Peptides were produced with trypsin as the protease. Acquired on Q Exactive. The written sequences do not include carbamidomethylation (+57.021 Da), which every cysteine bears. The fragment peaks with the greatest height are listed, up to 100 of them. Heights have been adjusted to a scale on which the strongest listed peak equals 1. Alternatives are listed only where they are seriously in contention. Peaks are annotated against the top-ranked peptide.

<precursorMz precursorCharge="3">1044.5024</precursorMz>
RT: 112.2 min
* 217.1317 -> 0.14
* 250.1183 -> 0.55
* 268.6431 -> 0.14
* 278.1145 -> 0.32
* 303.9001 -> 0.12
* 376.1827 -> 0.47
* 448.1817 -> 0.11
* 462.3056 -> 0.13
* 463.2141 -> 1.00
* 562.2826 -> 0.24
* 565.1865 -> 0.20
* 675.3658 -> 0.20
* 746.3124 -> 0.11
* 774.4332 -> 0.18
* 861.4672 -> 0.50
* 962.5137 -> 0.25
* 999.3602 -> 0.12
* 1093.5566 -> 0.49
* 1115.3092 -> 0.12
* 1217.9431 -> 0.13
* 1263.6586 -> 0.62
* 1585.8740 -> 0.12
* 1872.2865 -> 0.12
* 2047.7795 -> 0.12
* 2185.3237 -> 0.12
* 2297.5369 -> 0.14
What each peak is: [(463.2141, "y5"), (1263.6586, "y13"), (250.1183, "a2"), (861.4672, "y9"), (1093.5566, "y11"), (376.1827, "y4"), (278.1145, "b2"), (962.5137, "y10"), (562.2826, "y6"), (565.1865, "b5"), (675.3658, "y7"), (774.4332, "y8")]
Proposed peptide: NYDGDVQSDTLAQGFGSLGLMTSVLVSGDGK (probable)
PTMs: none; Chemical formula: C133H211N35O50S; Theoretical neutral mass: 3130.4765 Da; Explained intensity: 74%; Bond coverage: 11 of 30; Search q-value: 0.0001